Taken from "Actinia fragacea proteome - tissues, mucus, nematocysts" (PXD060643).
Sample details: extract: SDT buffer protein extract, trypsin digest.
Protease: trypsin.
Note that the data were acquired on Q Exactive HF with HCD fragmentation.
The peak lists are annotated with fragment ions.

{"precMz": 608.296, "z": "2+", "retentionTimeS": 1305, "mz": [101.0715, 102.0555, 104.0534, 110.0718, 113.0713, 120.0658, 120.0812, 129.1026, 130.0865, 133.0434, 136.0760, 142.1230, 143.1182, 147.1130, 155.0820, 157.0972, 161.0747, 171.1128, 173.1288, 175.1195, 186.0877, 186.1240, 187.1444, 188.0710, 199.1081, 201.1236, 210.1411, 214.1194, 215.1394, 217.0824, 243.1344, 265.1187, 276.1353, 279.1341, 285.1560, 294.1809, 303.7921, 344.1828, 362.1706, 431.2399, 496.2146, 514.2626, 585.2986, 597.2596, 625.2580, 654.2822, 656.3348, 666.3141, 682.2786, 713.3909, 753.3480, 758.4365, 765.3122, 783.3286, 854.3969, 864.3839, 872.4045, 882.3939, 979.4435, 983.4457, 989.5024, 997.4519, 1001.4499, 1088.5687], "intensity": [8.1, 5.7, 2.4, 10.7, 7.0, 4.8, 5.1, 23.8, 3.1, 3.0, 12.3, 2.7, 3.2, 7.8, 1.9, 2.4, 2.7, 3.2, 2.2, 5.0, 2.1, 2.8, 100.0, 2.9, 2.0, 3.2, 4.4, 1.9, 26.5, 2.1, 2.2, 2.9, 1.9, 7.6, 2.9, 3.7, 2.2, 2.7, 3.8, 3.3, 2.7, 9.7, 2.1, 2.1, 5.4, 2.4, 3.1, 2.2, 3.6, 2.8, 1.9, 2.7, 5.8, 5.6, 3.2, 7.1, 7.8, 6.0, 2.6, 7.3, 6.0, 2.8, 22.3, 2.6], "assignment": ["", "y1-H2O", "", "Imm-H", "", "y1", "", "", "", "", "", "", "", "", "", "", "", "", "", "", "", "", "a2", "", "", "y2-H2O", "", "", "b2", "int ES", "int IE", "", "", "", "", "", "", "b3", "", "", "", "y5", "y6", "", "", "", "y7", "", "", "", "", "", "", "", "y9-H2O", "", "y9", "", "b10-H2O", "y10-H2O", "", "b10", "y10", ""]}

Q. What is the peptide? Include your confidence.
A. TIESEAAHGTVT 99%